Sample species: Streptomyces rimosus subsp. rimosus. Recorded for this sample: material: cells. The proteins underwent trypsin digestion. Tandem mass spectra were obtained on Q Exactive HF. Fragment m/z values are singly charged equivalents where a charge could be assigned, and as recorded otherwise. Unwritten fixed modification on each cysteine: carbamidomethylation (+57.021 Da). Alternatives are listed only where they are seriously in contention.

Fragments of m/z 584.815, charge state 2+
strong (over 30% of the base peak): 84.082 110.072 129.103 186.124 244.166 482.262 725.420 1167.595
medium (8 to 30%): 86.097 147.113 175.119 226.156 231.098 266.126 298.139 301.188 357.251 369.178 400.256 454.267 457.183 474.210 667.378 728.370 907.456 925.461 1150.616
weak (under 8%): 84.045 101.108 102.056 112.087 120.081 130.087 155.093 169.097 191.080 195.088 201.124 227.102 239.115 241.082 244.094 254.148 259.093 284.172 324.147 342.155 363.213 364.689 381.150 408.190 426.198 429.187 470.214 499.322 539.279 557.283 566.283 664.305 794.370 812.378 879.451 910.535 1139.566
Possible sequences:
1) EEGKPEAALPK	99%
Mods: none; Monoisotopic mass: 1167.6136 Da; Explained intensity: 56%; Protein match: Elongation factor Ts (tsf, A0ABY3YYW5); Protein positions: 219-229; Precursor neutral mass: 1167.615 Da; Order not fixed by the main ion series: G3-K4, P5-E6
Explained peaks:
147.11  y1
244.17  y2
357.25  y3
499.32  y5
725.42  y7
363.21  y7++
910.54  y9
259.09  b2
812.38  b8
925.46  b9
129.10  y1-H2O
130.09  y1-NH3
226.16  y2-H2O
241.08  b2-H2O
426.20  b4-H2O
794.37  b8-H2O
907.46  b9-H2O
102.06  a1
231.10  a2
298.14  int. PEA
369.18  int. PEAA
482.26  int. PEAAL
84.05  immonium E-H2O
84.08  immonium K-NH3
86.10  immonium L/I
101.11  immonium K